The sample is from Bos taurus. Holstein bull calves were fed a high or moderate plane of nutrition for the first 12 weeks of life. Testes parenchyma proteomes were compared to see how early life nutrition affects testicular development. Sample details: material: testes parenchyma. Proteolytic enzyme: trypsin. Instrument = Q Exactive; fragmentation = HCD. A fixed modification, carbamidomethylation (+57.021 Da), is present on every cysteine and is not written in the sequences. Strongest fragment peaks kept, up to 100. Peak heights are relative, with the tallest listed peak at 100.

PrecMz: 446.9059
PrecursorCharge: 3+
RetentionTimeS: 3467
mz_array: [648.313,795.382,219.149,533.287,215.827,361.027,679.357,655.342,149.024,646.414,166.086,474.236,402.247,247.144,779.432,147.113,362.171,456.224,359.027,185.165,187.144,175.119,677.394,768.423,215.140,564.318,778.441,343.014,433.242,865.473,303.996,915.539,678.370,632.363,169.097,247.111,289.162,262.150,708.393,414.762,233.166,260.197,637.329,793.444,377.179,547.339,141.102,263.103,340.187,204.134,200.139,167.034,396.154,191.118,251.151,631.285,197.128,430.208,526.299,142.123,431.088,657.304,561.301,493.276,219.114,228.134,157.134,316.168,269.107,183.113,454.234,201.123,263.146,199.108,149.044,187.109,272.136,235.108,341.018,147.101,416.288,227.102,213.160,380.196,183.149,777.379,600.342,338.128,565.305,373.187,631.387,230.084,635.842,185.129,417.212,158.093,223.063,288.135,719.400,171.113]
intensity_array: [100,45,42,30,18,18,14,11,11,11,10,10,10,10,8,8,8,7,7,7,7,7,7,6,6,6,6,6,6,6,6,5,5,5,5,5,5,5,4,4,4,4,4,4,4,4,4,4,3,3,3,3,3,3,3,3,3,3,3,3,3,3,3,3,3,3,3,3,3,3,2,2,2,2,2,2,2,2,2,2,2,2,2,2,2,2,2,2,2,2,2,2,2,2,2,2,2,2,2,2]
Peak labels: 141.10 [a2] | 147.11 [y1] | 169.10 [b2] | 260.20 [y2] | 316.17 [b3] | 373.19 [b4] | 433.24 [y7^2] | 456.22 [b5-18] | 474.24 [b5] | 526.30 [y4] | 637.33 [y5-18] | 655.34 [y5] | 768.42 [y6] | 865.47 [y7]
Best match: PAFGTPLEEHLK, probability 0.90
Chemical formula: C62H95N15O18 | Calculated mass: 1337.6980 Da | Precursor mass error: -1.6 ppm | Bonds covered: 9 of 11 | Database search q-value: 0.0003 | Protein match: Rho GTPase-activating protein 17 (ARHGAP17, F1N458) | Protein positions: 248-259 | Species: Bos taurus | Residues the ladder does not order: P1-A2, E9-H10